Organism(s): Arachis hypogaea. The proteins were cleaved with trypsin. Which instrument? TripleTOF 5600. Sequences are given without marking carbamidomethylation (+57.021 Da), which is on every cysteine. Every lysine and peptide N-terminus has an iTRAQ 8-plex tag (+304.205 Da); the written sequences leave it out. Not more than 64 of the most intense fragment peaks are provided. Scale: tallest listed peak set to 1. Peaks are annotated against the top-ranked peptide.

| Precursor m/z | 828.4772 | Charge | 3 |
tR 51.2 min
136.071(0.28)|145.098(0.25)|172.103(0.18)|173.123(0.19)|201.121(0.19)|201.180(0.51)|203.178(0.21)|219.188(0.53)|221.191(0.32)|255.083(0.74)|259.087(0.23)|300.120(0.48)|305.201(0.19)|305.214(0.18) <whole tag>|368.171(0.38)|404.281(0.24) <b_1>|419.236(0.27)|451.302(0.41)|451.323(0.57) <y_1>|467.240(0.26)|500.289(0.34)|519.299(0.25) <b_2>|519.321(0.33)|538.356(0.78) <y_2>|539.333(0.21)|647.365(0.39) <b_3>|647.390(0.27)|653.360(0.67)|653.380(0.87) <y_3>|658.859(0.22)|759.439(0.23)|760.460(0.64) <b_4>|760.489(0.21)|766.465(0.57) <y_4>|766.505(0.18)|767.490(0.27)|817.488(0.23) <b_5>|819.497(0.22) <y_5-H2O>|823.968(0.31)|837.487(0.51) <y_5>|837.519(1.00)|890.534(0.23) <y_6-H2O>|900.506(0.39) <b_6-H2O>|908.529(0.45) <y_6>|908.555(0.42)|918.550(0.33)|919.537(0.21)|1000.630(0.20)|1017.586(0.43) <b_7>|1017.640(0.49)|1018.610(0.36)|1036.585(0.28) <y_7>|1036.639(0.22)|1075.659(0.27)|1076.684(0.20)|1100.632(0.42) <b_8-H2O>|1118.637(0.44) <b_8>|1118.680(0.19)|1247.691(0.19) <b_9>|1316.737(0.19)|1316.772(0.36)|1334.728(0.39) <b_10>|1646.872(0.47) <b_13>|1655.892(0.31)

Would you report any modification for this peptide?
Yes. Mods: deamidation on N2.

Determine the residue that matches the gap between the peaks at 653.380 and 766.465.
The two peaks differ by 113.085; this matches leucine or isoleucine (L/I), residue mass 113.084.

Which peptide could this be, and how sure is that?
VN[+0.9840]QIGTVTESIQAALDSK
Estimated probability: 95%

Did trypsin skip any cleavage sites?
No, none.

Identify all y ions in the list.
y1, y2, y3, y4, y5, y6 and y7.